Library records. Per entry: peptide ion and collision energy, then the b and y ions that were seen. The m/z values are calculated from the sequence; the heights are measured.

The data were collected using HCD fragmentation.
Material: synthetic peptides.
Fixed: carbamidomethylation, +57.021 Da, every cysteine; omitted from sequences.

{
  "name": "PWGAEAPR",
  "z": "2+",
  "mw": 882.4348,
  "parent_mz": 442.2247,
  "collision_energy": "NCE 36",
  "mz": [175.119,272.172,284.139,341.161,343.209,472.251,543.289,600.310,786.389],
  "intensity": [9,13,10,5,31,8,9,100,61],
  "annotation": ["y1","y2","b2","b3","y3","y4","y5","y6","y7"]
}

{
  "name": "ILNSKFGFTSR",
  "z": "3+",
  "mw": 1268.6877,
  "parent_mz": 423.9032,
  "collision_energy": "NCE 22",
  "mz": [227.175,363.199,421.730,465.246,510.267,522.267,567.289,578.809,714.357,842.452,929.484],
  "intensity": [11,2,4,8,1,100,7,58,11,2,1],
  "annotation": ["b2","y3","y7++","y8++","y4","y9++","y5","y10++","y6","y7","y8"]
}

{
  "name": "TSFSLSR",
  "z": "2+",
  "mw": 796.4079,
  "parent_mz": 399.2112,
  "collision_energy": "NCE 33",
  "mz": [175.119,189.087,262.151,375.235,462.267,609.336,696.367],
  "intensity": [57,35,14,24,97,100,33],
  "annotation": ["y1","b2","y2","y3","y4","y5","y6"]
}

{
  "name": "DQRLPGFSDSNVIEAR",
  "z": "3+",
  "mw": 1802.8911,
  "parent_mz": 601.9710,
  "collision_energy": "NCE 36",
  "mz": [175.119,244.093,246.156,334.180,375.199,400.194,407.714,451.230,488.283,513.278,587.351,610.331,658.815,667.352,701.394,780.910,788.426,814.421,901.453,903.453,990.485,1016.480,1103.512,1194.575,1217.555],
  "intensity": [22,6,58,3,41,33,4,4,100,37,34,1,3,42,28,2,32,25,14,19,21,15,6,4,9],
  "annotation": ["y1","b2","y2","b6++","y3","b3","b7++","b8++","y4","b4","y5","b5","b12++","b6","y6","y14++","y7","b7","b8","y8","y9","b9","b10","y11","b11"]
}

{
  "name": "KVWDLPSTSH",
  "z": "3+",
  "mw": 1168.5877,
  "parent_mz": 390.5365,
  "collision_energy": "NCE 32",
  "mz": [156.077,228.171,243.109,264.624,344.156,414.250,431.188,528.241,529.277,642.361],
  "intensity": [100,11,55,37,22,12,52,40,69,10],
  "annotation": ["y1","b2","y2","y5++","y3","b3","y4","y5","b4","b5"]
}

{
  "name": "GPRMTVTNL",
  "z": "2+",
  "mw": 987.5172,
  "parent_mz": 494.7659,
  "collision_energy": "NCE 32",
  "mz": [132.102,246.145,272.139,311.183,321.673,347.193,372.197,429.219,442.223,543.271,642.339,743.387,857.430],
  "intensity": [38,35,4,12,5,9,12,4,8,48,100,79,65],
  "annotation": ["y1","y2","b5++","b3","b6++","y3","b7++","b8++","b4","b5","b6","b7","b8"]
}

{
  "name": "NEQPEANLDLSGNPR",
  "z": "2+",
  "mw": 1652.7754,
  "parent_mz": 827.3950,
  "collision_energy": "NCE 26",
  "mz": [244.093,272.172,372.151,386.215,443.236,530.268,598.247,641.823,643.352,669.284,705.852,758.379,783.327,871.463,896.411,985.506,1011.438,1056.543,1124.522,1185.586,1282.639,1410.697],
  "intensity": [21,10,48,2,6,11,2,35,8,4,13,15,2,8,3,14,1,10,1,3,100,3],
  "annotation": ["b2","y2","b3","y3","y4","y5","b5","y12++","y6","b6","y13++","y7","b7","y8","b8","y9","b9","y10","b10","y11","y12","y13"]
}

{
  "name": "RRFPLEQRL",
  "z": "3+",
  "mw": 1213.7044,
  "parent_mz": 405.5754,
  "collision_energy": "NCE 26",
  "mz": [132.102,157.108,230.643,313.210,335.711,378.224,400.232,416.262,451.758,464.262,529.809,545.304,658.388,755.441,902.509],
  "intensity": [7,15,15,9,13,12,100,55,4,20,3,75,20,28,5],
  "annotation": ["y1","b2++","b3++","b2","b5++","y6++","b6++","y3","y7++","b7++","y8++","y4","y5","y6","y7"]
}

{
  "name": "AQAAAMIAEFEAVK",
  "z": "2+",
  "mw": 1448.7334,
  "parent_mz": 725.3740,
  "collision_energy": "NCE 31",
  "mz": [147.113,200.103,246.181,271.140,317.218,342.177,413.214,446.261,519.270,544.255,593.329,657.339,722.372,793.409,906.493,1037.534,1108.571,1179.608,1250.645],
  "intensity": [14,100,6,78,11,27,13,10,2,12,19,4,18,57,44,50,44,34,52],
  "annotation": ["y1","b2","y2","b3","y3","b4","b5","y4","y9++","b6","y5","b7","y6","y7","y8","y9","y10","y11","y12"]
}

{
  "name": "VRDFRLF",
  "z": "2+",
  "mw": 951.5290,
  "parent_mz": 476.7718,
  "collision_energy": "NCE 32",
  "mz": [166.086,256.177,279.170,337.690,371.204,427.238,435.271,518.272,582.340,697.367],
  "intensity": [54,18,31,69,79,11,17,14,100,76],
  "annotation": ["y1","b2","y2","b5++","b3","y6++","y3","b4","y4","y5"]
}

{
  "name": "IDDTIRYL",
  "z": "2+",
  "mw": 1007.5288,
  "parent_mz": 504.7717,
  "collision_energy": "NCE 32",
  "mz": [132.102,229.118,295.165,344.145,445.193,451.266,564.350,665.398,714.378,780.425,877.441,895.452],
  "intensity": [6,16,3,3,2,9,14,31,3,72,9,100],
  "annotation": ["y1","b2","y2","b3","b4","y3","y4","y5","b6","y6","b7","y7"]
}

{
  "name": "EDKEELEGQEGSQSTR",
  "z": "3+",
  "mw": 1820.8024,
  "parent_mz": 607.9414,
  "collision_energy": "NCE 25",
  "mz": [175.119,245.077,246.132,276.167,289.648,316.132,318.159,363.199,372.674,373.172,382.680,437.195,446.710,465.706,475.220,491.257,502.214,529.735,539.742,578.289,594.257,622.768,631.257,635.311,666.284,744.341,764.353,789.374,873.384,892.412,930.405,949.433,1058.464,1187.506],
  "intensity": [3,2,2,5,4,1,4,21,1,2,6,4,7,3,13,16,3,10,5,21,13,3,8,100,1,11,57,3,15,4,6,10,6,1],
  "annotation": ["y1","b2","y4++","y2","y5++","b5++","y6++","y3","b6++","b3","y7++","b7++","y8++","b8++","y9++","y4","b4","b9++","y10++","y5","b10++","b11++","b5","y6","b12++","b6","y7","y14++","b7","y8","b8","y9","b9","b10"]
}